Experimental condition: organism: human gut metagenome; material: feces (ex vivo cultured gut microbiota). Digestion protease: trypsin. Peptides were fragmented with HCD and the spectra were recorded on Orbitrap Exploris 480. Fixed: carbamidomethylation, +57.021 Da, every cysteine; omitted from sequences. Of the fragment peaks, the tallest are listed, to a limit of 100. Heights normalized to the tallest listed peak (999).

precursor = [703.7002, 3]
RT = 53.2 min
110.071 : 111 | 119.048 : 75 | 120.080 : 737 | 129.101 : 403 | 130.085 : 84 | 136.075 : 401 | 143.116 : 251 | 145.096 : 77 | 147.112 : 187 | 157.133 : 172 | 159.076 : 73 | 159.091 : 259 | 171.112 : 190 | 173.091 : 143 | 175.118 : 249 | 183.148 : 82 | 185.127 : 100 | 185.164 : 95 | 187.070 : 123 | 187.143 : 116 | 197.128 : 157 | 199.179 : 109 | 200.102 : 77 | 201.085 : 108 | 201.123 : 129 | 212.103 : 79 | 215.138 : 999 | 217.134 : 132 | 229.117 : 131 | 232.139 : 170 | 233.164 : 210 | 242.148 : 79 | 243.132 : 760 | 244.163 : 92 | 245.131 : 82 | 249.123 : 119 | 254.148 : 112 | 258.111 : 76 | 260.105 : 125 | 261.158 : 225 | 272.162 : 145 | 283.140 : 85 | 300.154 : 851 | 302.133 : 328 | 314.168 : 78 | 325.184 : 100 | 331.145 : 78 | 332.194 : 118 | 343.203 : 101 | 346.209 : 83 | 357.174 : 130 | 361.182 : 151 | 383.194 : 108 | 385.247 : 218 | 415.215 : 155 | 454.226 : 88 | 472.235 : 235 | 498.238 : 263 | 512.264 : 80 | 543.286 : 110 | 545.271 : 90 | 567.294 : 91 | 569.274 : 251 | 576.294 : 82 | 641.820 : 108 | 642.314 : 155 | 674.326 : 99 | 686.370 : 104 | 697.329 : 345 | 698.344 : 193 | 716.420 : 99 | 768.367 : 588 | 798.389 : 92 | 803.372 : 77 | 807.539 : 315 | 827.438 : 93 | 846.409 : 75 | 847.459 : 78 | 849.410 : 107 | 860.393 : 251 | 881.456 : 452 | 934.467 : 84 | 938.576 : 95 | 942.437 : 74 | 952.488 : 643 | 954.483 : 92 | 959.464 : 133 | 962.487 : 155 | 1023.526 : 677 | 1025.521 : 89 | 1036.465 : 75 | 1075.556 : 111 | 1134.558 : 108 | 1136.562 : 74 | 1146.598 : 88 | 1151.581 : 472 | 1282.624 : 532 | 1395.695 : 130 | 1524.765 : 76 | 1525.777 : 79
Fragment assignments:
  175.118 y1 +R
  232.139 y2 +G
  361.182 y3 +E
  498.238 y4 +H
  569.274 y5 +A
  697.329 y6 +Q
  768.367 y7 +A
  881.456 y8 +L
  952.488 y9 +A
  1023.526 y10 +A
  512.264 y10++
  1151.581 y11 +Q
  576.294 y11++
  1282.624 y12 +M
  641.820 y12++
  1395.695 y13 +I
  1524.765 y14 +E
  798.389 y15++ +A
  243.132 b2 +IE
  300.154 b3 +G
  827.438 b8
  934.467 y9-H2O
  1134.558 y11-NH3
  567.294 y11-H2O++
  959.464 b19-NH3++
  215.138 a2
  272.162 a3
  143.116 int GI-CO
  145.096 int TA-CO
  157.133 int AL-CO
  159.076 int EG-CO
  171.112 int GI
  173.091 int TA
  185.127 int AL
  187.070 int EG
  200.102 int QA
  201.085 int AE
  217.134 int IM-CO
  245.131 int IM
  260.105 int MQ
  302.133 int TAE
  314.168 int AEI
  415.215 int ITAE
  110.071 imm H
  1525.777 y14 isotope
First choice: IEGITAEIMQAALAQAHEGR
Assignment confidence: secure, 99%
PTMs: none
Theoretical neutral mass: 2108.0684 Da
Explained intensity: 58%
Cleavages seen: 17 of 19
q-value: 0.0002
Order not fixed by the main ion series: I1-E2, I4-T5